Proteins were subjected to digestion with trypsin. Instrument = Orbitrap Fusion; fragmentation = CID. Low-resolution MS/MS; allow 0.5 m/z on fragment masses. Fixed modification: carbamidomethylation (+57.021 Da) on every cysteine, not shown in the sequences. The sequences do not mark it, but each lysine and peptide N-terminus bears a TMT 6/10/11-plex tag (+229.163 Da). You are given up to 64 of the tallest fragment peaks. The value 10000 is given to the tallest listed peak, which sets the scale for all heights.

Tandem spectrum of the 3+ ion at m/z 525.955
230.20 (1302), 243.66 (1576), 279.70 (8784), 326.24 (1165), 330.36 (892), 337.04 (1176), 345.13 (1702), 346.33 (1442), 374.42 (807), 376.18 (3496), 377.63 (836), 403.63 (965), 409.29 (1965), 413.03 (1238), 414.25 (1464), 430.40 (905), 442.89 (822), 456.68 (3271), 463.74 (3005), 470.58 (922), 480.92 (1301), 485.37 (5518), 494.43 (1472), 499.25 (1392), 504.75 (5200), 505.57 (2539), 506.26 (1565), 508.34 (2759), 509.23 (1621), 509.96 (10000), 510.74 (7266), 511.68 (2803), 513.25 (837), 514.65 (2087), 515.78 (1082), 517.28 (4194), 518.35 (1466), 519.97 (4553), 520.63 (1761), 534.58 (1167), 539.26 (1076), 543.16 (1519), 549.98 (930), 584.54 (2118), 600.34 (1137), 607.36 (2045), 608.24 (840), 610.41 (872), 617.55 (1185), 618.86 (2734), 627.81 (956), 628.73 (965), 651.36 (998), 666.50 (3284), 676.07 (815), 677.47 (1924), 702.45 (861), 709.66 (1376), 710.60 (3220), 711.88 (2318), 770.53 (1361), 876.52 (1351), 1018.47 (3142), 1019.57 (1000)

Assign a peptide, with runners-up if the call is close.
RGDTFYVVSFR
Match probability: 99%

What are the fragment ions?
[(409.29, "y3"), (508.34, "y4"), (607.36, "y5"), (770.53, "y6"), (1018.47, "y8"), (509.96, "y8++"), (279.70, "b3++"), (330.36, "b4++"), (485.37, "b6++"), (584.54, "b8++"), (627.81, "b9++"), (519.97, "parent-H2O+++"), (608.24, "y5 isotope"), (1019.57, "y8 isotope")]

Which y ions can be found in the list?
y3, y4, y5, y6 and y8.

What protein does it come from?
Cyclic AMP-dependent transcription factor ATF-6 alpha (ATF6, P18850), residues 562 to 572.

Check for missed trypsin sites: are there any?
Yes, 1: after R1.

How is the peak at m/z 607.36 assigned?
m/z 607.36 is identified as y5, representing the last 5 residues (VVSFR), charge 1+.